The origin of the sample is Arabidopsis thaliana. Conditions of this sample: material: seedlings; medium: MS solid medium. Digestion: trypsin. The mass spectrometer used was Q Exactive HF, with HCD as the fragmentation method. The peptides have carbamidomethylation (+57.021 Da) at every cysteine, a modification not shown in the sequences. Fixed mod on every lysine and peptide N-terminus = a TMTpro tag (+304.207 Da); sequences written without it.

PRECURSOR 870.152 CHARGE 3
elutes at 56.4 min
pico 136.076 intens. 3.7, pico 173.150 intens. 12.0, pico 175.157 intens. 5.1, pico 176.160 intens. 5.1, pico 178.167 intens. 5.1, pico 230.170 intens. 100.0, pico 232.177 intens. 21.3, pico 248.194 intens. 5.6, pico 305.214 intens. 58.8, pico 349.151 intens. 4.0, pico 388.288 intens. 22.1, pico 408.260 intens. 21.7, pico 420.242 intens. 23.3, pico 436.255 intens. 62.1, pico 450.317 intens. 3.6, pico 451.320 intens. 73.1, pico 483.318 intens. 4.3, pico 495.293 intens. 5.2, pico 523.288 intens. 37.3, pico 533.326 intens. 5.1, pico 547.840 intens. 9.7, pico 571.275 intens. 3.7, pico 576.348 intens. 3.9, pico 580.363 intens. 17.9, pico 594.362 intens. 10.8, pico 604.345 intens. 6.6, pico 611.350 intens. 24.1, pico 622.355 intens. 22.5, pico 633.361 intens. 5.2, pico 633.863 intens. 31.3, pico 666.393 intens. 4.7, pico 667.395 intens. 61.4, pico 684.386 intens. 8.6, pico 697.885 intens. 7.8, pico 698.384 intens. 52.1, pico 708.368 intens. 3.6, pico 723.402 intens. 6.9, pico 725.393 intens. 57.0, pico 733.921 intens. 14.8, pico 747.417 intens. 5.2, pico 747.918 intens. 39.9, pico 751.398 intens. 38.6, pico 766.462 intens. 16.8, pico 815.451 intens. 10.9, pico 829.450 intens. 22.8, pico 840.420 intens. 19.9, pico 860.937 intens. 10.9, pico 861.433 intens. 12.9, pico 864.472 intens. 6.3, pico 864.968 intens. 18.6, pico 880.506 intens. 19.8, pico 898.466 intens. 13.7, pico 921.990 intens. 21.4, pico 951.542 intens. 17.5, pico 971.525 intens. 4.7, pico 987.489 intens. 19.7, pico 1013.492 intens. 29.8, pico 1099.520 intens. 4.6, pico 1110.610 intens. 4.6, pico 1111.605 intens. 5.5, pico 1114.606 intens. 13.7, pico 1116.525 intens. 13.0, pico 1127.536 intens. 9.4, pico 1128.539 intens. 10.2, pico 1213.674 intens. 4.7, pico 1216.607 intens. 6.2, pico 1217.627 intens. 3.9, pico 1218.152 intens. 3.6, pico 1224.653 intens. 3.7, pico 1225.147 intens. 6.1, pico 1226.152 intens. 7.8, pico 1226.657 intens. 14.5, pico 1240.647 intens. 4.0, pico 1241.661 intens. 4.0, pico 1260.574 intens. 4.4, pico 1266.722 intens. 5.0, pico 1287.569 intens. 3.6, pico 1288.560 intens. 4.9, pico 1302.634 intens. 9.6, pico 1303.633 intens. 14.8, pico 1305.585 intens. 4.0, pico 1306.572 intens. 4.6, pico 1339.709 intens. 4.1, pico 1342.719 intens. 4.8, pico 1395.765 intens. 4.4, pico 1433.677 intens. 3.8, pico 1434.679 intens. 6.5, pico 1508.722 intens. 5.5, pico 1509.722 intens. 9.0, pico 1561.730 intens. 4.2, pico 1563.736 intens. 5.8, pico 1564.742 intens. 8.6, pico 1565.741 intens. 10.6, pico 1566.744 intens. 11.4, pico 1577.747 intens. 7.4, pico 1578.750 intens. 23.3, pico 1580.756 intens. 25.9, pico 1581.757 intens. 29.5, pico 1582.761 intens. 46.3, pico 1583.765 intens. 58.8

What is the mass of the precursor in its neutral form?
With 1.00728 as the proton mass, (m/z − 1.00728) × 3 = 2607.434 Da.

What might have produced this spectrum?
DLKEGDEVYANVSEK
Match probability: 99%
Competing matches: none found

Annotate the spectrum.
y1 +K at 451.320; y2 +E at 580.363; y3 +S at 667.395; y4 +V at 766.462; y5 +N at 880.506; y6 +A at 951.542; y7 +Y at 1114.606; y8 +V at 1213.674; y9 +E at 1342.719; b1 +D at 420.242; b2 +L at 533.326; b3 2+ +K at 483.318; b4 2+ +E at 547.840; b5 2+ +G at 576.348; b6 +D at 1266.722; b6 2+ at 633.863; b7 +E at 1395.765; b7 2+ at 698.384; b8 2+ +V at 747.918; b9 2+ +Y at 829.450; b10 2+ +A at 864.968; b11 2+ +N at 921.990; b12 2+ +V at 971.525; prec-NH3 3+ at 864.472; internal YAN at 349.151; imm. Y at 136.076; whole tag at 305.214
Likely co-fragmented peptide: MSVEFDNCK, 2+, precursor 869.45. Ions: b2 at 523.288; y2 at 611.350; b3 at 622.355; y3 at 725.393; b4 at 751.398; y4 at 840.420; b5 at 898.466; y5 at 987.489; b6 at 1013.492; y6 at 1116.525; b7 at 1127.536; b8 at 1287.569; y8 at 1302.634